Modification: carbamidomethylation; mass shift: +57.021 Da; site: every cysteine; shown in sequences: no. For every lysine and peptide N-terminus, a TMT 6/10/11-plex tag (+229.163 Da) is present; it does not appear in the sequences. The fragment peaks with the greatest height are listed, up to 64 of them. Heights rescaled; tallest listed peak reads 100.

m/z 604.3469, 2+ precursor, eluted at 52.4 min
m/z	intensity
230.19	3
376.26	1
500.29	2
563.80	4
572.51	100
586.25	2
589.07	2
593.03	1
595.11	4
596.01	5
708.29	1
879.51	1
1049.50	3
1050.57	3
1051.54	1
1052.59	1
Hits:
1. NGVGGM(ox)AK (90%)
Formula: C45[13C]8H92N12[15N]2O15S | Error: -0.3 ppm | Matched intensity: 2% | Cleavages seen: 2 of 7 | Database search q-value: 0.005 | Source protein: Desmoglein-2 (DSG2, Q14126) | Residues: 685-692 | Protein's organism: Homo sapiens | Observed mass: 1206.679 Da | Order not shown by the fragments: N1-V3, G4-A7
Annotated peaks:
m/z 376.26: y1
m/z 500.29: b3

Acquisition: Taxonomy: Homo sapiens. Protease: trypsin. Recorded with CID fragmentation (instrument: Orbitrap Fusion). Fragments were measured at unit resolution, so match them within 0.5 m/z.